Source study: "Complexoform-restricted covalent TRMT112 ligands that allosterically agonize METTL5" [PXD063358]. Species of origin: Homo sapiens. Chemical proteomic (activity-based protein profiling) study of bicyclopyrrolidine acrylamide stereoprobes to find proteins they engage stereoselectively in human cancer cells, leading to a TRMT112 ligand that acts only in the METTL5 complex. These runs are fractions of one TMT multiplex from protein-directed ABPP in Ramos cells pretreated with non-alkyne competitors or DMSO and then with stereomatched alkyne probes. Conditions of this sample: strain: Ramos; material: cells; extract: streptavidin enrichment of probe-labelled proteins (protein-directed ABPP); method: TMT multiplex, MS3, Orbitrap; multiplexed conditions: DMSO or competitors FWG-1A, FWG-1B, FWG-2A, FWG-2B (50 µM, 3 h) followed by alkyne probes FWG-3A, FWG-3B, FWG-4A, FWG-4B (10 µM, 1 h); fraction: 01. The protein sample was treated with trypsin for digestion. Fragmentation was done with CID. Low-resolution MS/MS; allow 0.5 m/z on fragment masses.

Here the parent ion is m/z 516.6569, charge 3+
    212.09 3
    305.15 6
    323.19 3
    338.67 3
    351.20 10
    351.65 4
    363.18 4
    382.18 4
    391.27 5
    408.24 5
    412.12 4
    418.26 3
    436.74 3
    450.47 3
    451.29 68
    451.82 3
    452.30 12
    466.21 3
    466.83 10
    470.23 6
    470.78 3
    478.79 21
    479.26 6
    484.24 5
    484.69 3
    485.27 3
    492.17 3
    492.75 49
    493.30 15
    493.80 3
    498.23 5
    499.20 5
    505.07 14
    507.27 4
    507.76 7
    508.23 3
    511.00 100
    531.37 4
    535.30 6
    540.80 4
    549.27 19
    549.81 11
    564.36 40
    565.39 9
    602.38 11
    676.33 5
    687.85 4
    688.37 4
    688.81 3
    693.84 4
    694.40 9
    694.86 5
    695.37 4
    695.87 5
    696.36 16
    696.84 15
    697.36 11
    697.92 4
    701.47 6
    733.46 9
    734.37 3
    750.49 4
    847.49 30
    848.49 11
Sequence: (tmtpro)-ILAMNHLK(tmtpro)
Certainty: 99%
PTMs: a TMTpro tag on the N-terminus and a TMTpro tag on K8; Calculated monoisotopic mass: 1546.9514 Da; Explained intensity: 57%; Bond coverage: 7 of 7; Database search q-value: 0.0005; Source protein: HEAT repeat-containing protein 1 (HEATR1, Q9H583); Neutral mass: 1546.949 Da
Labelled peaks: 451.29 [y1 +K(tmtpro)], 564.36 [y2 +L], 701.47 [y3 +H], 351.20 [y3²⁺], 408.24 [y4²⁺ +N], 418.26 [b1 +(tmtpro)-I], 531.37 [b2 +L], 602.38 [b3 +A], 733.46 [b4 +M], 847.49 [b5 +N], 492.75 [b6²⁺ +H], 549.27 [b7²⁺ +L], 511.00 [precursor-H2O³⁺], 565.39 [y2 M+1], 734.37 [b4 M+1], 848.49 [b5 M+1]